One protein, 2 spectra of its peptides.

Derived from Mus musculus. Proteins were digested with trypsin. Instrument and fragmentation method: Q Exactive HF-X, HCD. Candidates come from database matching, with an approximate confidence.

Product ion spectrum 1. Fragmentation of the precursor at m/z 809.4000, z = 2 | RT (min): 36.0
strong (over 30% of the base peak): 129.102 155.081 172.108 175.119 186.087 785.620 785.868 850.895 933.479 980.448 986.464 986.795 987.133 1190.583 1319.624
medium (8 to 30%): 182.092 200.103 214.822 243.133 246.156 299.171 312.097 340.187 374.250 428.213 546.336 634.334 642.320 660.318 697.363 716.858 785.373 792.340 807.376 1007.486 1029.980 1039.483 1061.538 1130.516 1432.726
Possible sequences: {"GQIEEQGELMEKAR": "99%"}
Assigned peaks:
  175.119 y1
  186.087 b2
  246.156 y2
  299.171 b3
  374.250 y3
  428.213 b4
  634.334 y5
  660.318 y11²⁺
  716.858 y12²⁺
  933.479 y8
  1061.538 y9
  1190.583 y10
  1319.624 y11

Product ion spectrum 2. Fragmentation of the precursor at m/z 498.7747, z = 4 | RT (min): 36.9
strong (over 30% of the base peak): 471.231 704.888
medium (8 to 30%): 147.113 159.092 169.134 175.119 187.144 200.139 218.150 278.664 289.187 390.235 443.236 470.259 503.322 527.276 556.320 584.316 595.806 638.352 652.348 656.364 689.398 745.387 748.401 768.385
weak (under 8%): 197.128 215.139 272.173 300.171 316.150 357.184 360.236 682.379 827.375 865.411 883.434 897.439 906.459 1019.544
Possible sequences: {"ARENIPTDRHIWITAAK": "99%"}
Assigned peaks:
  147.113 y1
  159.092 imm W
  187.144 internal-IT-CO
  197.128 internal-IT-H2O
  200.139 y2-H2O
  215.139 internal-IT
  218.150 y2
  272.173 internal-IW-CO
  289.187 y3
  300.171 internal-IW
  357.184 b3
  390.235 y4
  443.236 a4
  470.259 y12³⁺
  471.231 b4
  503.322 y5
  527.276 b9²⁺
  556.320 a5
  584.316 b5
  595.806 b10²⁺
  652.348 b11²⁺
  656.364 y11²⁺
  689.398 y6
  704.888 y12²⁺
  745.387 b12²⁺
  897.439 b8

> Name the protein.
Pre-mRNA-processing factor 6 (Prpf6, Q91YR7).

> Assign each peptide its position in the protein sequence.
ARENIPTDRHIWITAAK (456-472), GQIEEQGELMEKAR (716-729).

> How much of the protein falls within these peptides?
Of 941 residues, they cover 31 (3%).